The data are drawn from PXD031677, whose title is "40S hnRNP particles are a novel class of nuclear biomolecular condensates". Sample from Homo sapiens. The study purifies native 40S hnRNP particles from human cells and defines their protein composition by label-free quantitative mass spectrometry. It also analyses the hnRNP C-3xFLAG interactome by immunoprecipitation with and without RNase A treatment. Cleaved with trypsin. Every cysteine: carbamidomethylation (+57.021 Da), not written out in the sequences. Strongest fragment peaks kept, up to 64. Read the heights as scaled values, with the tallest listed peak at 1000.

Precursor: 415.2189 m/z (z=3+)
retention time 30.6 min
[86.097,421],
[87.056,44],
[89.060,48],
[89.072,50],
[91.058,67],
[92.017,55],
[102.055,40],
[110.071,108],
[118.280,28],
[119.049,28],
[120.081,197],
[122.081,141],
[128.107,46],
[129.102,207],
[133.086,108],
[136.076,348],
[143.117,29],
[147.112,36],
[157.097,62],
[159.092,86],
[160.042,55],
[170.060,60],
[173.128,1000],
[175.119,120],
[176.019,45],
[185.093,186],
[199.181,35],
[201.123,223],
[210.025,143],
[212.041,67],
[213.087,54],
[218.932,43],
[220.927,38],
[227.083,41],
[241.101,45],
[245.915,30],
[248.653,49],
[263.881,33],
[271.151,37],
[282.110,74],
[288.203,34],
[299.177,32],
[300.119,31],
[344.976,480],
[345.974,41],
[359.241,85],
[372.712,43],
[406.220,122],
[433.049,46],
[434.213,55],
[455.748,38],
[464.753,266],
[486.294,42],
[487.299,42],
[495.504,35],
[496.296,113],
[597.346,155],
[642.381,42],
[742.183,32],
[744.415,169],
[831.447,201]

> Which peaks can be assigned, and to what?
175.119 y1 +R, 288.203 y2 +L, 359.241 y3 +A, 496.296 y4 +H, 248.653 y4^2, 597.346 y5 +T, 299.177 y5^2, 744.415 y6 +F, 372.712 y6^2, 831.447 y7 +S, 464.753 y8^2 +P, 201.123 b2 +SL, 455.748 y8-18^2, 173.128 a2, 157.097 int. PS-28, 185.093 int. PS, 213.087 int. DP, 282.110 int. DPS-18, 300.119 int. DPS, 86.097 immonium L/I, 110.071 immonium H, 120.081 immonium F

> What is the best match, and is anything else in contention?
- SLDPSFTHALR, 99%

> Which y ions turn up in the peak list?
y1, y2, y3, y4, y5, y6, y7 and y8.

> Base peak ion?
It is a2 at m/z 173.128: the first 2 residues (SL), charge 1+, minus CO.